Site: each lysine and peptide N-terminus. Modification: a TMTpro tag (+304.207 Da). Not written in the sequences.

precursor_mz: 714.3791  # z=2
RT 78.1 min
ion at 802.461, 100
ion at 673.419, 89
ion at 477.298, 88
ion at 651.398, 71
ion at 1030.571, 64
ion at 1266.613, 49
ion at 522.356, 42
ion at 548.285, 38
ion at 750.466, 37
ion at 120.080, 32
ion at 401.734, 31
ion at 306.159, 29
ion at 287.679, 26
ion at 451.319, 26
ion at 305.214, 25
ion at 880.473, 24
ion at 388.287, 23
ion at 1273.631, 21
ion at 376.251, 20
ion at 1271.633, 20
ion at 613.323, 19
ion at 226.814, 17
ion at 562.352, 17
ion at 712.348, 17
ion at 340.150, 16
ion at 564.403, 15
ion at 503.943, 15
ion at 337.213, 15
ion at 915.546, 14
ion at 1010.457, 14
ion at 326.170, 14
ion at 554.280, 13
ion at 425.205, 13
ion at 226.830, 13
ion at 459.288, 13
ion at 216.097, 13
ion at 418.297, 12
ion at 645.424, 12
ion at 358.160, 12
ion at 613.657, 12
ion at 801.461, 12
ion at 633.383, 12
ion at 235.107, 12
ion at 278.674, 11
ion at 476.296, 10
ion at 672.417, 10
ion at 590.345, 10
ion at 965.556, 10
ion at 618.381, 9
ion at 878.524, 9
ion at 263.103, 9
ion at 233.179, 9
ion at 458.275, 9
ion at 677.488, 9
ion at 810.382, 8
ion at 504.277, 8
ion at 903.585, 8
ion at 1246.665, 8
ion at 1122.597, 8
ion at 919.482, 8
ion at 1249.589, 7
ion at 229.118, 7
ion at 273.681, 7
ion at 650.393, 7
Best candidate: IAEFDLEMR
Chance of being right: 0.90
Mods: only the fixed ones
Monoisotopic mass: 1426.7451 Da
Explained intensity: 15%
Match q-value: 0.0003
Organism: Bdellovibrio bacteriovorus
Peak assignments:
y(4) 548.285
immonium F 120.080
y(2) 306.159
whole tag 305.214
b(5) 880.473
y(8) 1010.457
b(1) 418.297
b(3) 618.381
y(6) 810.382
b(7) 1122.597
Likely interfering peptide: ATPVELDFSQVEKA, charge 3, m/z 714.74; its peaks: b(2) 477.298, y(2) 522.356, y(3) 651.398, b(4) 673.419, y(4) 750.466, b(5) 802.461, y(5) 878.524, b(6) 915.546, y(6) 965.556, b(7) 1030.571

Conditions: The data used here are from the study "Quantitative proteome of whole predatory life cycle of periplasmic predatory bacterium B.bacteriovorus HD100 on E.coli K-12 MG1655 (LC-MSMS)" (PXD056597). The sample under study is from Bdellovibrio bacteriovorus HD100. Sample details: strain: HD100 and K-12 MG1655; material: cell pellet; genotype: wild type; medium: Ca/HEPES buffer. Enzyme used for proteolysis: trypsin. Which instrument? Orbitrap Fusion Lumos.